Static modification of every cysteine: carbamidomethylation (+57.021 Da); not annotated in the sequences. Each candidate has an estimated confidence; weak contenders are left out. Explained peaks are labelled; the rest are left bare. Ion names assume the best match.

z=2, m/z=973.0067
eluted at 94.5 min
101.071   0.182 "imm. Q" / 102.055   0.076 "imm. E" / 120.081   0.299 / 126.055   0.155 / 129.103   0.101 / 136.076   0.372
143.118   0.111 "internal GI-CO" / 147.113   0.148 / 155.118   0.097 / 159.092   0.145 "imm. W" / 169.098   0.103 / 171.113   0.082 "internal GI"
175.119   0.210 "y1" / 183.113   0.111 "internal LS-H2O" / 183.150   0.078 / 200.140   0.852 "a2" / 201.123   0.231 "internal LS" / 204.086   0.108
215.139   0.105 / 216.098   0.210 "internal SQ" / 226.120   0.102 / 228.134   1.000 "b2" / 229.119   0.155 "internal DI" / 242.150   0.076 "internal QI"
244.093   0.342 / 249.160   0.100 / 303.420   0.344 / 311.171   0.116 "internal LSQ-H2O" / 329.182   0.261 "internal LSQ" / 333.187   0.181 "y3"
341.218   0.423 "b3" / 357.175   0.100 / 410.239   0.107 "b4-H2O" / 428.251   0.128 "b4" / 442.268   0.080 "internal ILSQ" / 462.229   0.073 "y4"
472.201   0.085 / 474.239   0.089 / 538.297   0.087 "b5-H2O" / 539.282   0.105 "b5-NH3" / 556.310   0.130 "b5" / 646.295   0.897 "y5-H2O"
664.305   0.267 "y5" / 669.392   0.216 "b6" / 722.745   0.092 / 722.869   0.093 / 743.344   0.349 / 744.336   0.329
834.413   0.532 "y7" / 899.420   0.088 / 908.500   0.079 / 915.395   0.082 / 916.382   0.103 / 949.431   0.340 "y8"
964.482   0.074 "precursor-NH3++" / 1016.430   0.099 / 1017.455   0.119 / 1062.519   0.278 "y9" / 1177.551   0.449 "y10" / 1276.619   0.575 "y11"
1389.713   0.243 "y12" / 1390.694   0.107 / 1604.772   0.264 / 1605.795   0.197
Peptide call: NILSQIVDIDGIW[+15.9949]EGTR [high]
PTMs: oxidation on W13
Molecular formula: C85H137N23O29
Theoretical neutral mass: 1943.9953 Da
Intensity explained: 66%
Bonds covered: 13 of 16
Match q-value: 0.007

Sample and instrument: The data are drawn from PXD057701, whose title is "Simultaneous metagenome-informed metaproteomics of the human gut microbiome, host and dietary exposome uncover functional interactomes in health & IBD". Organisms in this study: Homo sapiens and Mus musculus. The peptides come from proteins digested with trypsin. Fragmentation | HCD.